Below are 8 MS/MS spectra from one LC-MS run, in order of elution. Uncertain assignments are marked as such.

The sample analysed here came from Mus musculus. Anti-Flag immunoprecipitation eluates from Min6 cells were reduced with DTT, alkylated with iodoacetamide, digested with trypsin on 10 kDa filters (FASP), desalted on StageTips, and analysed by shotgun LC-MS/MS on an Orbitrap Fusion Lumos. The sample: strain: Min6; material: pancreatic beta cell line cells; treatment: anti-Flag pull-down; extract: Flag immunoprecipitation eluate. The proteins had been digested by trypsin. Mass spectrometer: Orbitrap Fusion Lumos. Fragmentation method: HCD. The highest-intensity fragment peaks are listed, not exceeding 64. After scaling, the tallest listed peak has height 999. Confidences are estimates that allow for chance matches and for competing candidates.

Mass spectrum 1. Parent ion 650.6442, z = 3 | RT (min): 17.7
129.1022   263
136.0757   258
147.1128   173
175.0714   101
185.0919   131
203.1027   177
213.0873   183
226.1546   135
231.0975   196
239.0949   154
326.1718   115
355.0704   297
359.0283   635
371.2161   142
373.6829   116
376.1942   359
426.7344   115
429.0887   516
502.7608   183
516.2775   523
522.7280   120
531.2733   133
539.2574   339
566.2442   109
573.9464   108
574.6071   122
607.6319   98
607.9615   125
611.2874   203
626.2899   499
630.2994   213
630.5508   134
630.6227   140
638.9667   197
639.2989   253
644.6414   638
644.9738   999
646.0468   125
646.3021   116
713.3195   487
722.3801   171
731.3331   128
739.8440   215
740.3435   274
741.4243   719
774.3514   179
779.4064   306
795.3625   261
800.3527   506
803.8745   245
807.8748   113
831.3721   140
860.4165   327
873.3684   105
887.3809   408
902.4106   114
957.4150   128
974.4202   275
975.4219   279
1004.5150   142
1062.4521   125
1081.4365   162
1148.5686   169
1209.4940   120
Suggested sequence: ETLQNSEQEQPKPNTGK with a sodium ion in place of a proton (+21.982 Da); the site is not settled (confidence 90%)
Peaks accounted for:
| m/z | ion |
|---|---|
| 129.10 | y1-H2O |
| 147.11 | y1 |
| 203.10 | a2 |
| 213.09 | b2-H2O |
| 231.10 | b2 |
| 326.17 | b3-H2O |
| 371.22 | y7^2 |
| 426.73 | y8-NH3^2 |
| 516.28 | y5 |
| 573.95 | y15^3 |
| 607.63 | y16^3 |
| 607.96 | y16^3 13C |
| 630.30 | y11-H2O^2 |
| 644.64 | prec-H2O^3 |
| 644.97 | prec-NH3^3 |
| 731.33 | y13-NH3^2 |
| 739.84 | y13^2 |
| 740.34 | y13^2 13C |
| 741.42 | y7 |
| 795.36 | y14-NH3^2 |
| 803.87 | y14^2 |
| 860.42 | y15^2 |
| 902.41 | b16^2 |
| 1081.44 | b9 |
| 1209.49 | b10 |

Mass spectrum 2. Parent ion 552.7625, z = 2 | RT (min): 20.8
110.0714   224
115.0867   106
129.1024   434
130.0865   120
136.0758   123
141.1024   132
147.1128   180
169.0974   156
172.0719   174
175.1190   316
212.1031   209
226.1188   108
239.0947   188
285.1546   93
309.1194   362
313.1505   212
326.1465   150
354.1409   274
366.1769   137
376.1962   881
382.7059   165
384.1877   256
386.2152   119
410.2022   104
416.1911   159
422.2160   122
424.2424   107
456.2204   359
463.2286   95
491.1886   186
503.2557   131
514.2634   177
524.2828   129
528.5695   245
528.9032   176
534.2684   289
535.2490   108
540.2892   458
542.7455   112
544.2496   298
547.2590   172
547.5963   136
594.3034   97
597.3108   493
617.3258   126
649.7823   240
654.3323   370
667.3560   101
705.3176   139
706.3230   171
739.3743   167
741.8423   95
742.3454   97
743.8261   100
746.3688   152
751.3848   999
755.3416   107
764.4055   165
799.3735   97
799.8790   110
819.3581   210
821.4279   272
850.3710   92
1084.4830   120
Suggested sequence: no peptide assigned

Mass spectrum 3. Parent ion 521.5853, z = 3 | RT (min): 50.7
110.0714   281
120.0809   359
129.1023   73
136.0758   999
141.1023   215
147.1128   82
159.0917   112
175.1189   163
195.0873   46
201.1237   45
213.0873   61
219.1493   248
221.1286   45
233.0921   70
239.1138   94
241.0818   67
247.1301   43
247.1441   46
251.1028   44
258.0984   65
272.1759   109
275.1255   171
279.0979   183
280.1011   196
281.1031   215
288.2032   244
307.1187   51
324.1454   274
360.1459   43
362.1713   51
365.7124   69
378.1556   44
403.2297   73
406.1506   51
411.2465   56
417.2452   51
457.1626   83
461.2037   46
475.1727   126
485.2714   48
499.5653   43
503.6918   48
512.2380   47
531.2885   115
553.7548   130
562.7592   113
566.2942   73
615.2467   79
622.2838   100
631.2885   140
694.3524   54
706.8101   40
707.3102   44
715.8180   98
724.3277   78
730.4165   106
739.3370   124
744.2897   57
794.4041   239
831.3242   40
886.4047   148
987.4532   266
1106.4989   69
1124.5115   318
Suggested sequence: GDRGNDESPIEMIK with an M+2 precursor (confidence 60%)
Peaks accounted for:
| m/z | ion |
|---|---|
| 129.10 | y1-H2O |
| 147.11 | y1 |
| 365.71 | y6^2 |
| 615.25 | b6 |
| 730.42 | y6 |
| 744.29 | b7 |
| 831.32 | b8 |

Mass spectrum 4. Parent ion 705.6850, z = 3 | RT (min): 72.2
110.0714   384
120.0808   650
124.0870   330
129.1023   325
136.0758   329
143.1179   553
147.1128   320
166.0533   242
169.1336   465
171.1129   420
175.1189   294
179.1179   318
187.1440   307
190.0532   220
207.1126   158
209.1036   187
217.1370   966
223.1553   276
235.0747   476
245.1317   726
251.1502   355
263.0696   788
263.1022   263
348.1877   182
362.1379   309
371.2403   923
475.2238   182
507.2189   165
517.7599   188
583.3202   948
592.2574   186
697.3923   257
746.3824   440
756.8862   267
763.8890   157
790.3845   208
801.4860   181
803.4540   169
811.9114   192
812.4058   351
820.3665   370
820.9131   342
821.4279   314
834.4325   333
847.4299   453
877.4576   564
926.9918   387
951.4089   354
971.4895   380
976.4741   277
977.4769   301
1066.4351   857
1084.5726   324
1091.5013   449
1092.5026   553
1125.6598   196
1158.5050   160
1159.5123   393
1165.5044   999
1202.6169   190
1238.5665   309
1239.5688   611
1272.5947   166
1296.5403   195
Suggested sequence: N(deam)M(ox)VLQEDAILHSEDSLRK (confidence 90%)
Theoretical neutral mass: 2114.0314 Da; Backbone bonds with an ion: 8 of 17; Order not fixed by the main ion series: N1-M2, E6-I9, S12-R17
Peaks accounted for:
| m/z | ion |
|---|---|
| 110.07 | Imm-H |
| 129.10 | y1-H2O |
| 147.11 | y1 |
| 235.07 | a2 |
| 263.07 | b2 |
| 362.14 | b3 |
| 475.22 | b4 |
| 756.89 | y13^2 |
| 811.91 | y14-H2O^2 |
| 812.41 | y14-NH3^2 |
| 820.91 | y14^2 |
| 834.43 | y7 |
| 877.46 | y15^2 |
| 926.99 | y16^2 |
| 971.49 | y8 |
| 1084.57 | y9 |

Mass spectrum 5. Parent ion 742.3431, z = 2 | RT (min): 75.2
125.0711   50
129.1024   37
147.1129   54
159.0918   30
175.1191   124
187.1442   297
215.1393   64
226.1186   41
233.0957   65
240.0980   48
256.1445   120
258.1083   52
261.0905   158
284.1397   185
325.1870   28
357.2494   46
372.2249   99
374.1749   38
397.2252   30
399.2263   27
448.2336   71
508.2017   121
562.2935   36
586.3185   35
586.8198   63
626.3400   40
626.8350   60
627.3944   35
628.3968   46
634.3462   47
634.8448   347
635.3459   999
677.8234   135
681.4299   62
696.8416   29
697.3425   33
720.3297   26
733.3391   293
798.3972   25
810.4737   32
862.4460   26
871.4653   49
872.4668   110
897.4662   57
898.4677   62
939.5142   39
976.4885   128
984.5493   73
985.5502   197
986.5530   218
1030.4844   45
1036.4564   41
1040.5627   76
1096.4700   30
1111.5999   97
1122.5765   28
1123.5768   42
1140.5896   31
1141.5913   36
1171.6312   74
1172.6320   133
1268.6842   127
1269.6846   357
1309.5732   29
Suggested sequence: EQIDNLATELC(cam)R and a sodium ion in place of a proton (+21.982 Da), position not fixed by the fragments (confidence 90%)
Peaks accounted for:
| m/z | ion |
|---|---|
| 175.12 | y1 |
| 240.10 | b2-H2O |
| 258.11 | b2 |
| 448.23 | y3 |
| 508.20 | b4 |
| 677.82 | y11^2 |
| 733.34 | prec-H2O^2 |
| 862.45 | y7 |
| 976.49 | y8 |
| 1036.46 | b9 |
| 1096.47 | y9-NH3 |
| 1309.57 | b11 |

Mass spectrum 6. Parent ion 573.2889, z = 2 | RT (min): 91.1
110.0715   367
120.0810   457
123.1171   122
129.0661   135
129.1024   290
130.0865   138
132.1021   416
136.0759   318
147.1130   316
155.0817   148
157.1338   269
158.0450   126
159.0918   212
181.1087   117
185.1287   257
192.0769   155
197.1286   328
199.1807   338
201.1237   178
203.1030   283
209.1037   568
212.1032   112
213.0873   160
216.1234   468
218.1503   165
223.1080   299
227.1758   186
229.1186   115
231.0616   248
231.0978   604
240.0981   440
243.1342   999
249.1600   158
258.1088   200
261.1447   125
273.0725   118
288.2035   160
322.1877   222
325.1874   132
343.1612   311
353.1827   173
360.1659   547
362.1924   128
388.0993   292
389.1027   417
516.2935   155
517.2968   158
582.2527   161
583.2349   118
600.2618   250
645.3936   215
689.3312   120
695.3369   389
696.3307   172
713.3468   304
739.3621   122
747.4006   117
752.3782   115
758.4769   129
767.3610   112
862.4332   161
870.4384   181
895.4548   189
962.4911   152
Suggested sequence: EQIDNLATEL (confidence 99%)
Theoretical neutral mass: 1144.5612 Da; Backbone bonds with an ion: 6 of 9; Specificity: one end was not made by the enzyme; Order not fixed by the main ion series: E1-Q2, I3-N5
Peaks accounted for:
| m/z | ion |
|---|---|
| 132.10 | y1 |
| 240.10 | b2-H2O |
| 243.13 | y2-H2O |
| 258.11 | b2 |
| 261.14 | y2 |
| 343.16 | internal IDN |
| 353.18 | b3-H2O |
| 362.19 | y3 |
| 582.25 | b5-H2O |
| 583.23 | b5-NH3 |
| 600.26 | b5 |
| 695.34 | b6-H2O |
| 713.35 | b6 |
| 767.36 | b7-NH3 |

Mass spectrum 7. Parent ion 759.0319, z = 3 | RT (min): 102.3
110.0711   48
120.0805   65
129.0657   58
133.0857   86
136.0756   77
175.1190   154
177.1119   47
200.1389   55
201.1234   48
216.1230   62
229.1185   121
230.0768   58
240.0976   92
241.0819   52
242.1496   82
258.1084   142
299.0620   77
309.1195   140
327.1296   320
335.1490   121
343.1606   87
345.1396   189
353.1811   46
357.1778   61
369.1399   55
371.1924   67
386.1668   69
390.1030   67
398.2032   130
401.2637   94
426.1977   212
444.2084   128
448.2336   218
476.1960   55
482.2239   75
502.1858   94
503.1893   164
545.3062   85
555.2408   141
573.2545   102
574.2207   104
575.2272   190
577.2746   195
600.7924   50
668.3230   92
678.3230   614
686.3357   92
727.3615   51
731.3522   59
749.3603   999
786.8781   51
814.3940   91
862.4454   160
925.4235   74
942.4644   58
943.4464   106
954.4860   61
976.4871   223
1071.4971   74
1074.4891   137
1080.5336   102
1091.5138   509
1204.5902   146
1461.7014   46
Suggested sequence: ESQVELQEQIDNLATELC(cam)R (confidence 70%)
Peaks accounted for:
| m/z | ion |
|---|---|
| 175.12 | y1 |
| 201.12 | internal VE-CO |
| 229.12 | internal VE |
| 230.08 | internal DN |
| 240.10 | internal QE-H2O |
| 242.15 | internal LQ |
| 258.11 | internal QE |
| 327.13 | b3-H2O |
| 335.15 | y2 |
| 343.16 | internal IDN |
| 345.14 | b3 |
| 353.18 | internal ELQ-H2O |
| 357.18 | internal QVE |
| 371.19 | internal ELQ |
| 386.17 | internal QEQ |
| 426.20 | b4-H2O |
| 444.21 | b4 |
| 448.23 | y3 |
| 555.24 | b5-H2O |
| 573.25 | b5 |
| 577.27 | y4 |
| 668.32 | b6-H2O |
| 678.32 | y5 |
| 686.34 | b6 |
| 731.35 | y12^2 |
| 749.36 | y6 |
| 814.39 | b7 |
| 862.45 | y7 |
| 925.42 | b8-H2O |
| 976.49 | y8 |
| 1071.50 | b9 |
| 1074.49 | y9-NH3 |
| 1091.51 | y9 |
| 1204.59 | y10 |
| 1461.70 | y12 |

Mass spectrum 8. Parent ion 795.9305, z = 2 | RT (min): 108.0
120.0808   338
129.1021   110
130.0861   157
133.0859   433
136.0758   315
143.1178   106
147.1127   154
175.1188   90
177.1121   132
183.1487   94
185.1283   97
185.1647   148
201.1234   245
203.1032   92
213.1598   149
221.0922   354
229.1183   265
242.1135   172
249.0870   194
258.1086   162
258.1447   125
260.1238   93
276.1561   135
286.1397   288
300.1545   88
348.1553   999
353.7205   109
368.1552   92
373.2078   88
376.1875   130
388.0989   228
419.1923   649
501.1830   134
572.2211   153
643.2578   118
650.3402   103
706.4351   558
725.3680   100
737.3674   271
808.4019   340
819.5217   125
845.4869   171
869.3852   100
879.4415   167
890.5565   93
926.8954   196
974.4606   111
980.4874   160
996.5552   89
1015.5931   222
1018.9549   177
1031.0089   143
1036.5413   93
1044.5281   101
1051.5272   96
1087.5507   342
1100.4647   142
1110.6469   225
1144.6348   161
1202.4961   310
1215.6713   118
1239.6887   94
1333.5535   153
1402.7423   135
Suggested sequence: DLFAEGLLEFLRPA (confidence 80%)
Peaks accounted for:
| m/z | ion |
|---|---|
| 120.08 | Imm-F |
| 201.12 | a2 |
| 229.12 | b2 |
| 376.19 | b3 |
| 845.49 | y7 |
| 1015.59 | y9 |
| 1144.63 | y10 |
| 1215.67 | y11 |